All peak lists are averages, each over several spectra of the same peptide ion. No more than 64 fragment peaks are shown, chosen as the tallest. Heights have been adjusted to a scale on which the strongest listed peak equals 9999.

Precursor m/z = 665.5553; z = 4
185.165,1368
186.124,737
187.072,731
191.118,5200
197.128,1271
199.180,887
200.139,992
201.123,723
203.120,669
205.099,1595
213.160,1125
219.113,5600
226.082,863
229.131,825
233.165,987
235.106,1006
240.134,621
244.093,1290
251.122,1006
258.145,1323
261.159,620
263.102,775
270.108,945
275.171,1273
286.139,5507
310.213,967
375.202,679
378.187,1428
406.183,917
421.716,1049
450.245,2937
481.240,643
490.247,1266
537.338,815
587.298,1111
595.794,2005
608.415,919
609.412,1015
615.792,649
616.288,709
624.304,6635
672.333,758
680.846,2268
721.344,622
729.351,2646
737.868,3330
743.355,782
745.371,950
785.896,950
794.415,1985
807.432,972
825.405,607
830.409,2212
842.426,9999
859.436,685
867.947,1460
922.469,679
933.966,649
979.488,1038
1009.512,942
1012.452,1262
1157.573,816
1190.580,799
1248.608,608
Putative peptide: GTEN[Deamidated]EDFMFLNLGPNHPSAHGAFR - 90%
Theoretical neutral mass: 2658.1921 Da
Intensity explained: 62%
Cleavages seen: 11 of 23
From protein: NADH-quinone oxidoreductase subunit C/D (nuoC, P33599)
Location: 205-228
Taxon: Escherichia coli
Labelled peaks:
  191.12 int. AF-CO
  219.11 int. AF
  233.17 int. FL-CO
  235.11 int. DF-CO
  261.16 int. FL
  263.10 int. DF
  270.11 b3-H2O
  375.20 int. FLN
  406.18 int. GPNH
  421.72 y8(2+)
  450.25 y4
  481.24 y9-H2O(2+)
  490.25 y9(2+)
  587.30 y5
  595.79 y11(2+)
  615.79 y12-NH3(2+)
  616.29 y12-NH3(2+) M+1
  624.30 y12(2+)
  672.33 y13-NH3(2+)
  680.85 y13(2+)
  729.35 y14-NH3(2+)
  737.87 y14(2+)
  745.37 y7
  785.90 y15-NH3(2+)
  794.42 y15(2+)
  825.41 y8-NH3
  842.43 y8
  859.44 y16-NH3(2+)
  867.95 y16(2+)
  979.49 y9
  1190.58 y11

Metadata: Source species: Escherichia coli. The data were collected using HCD fragmentation.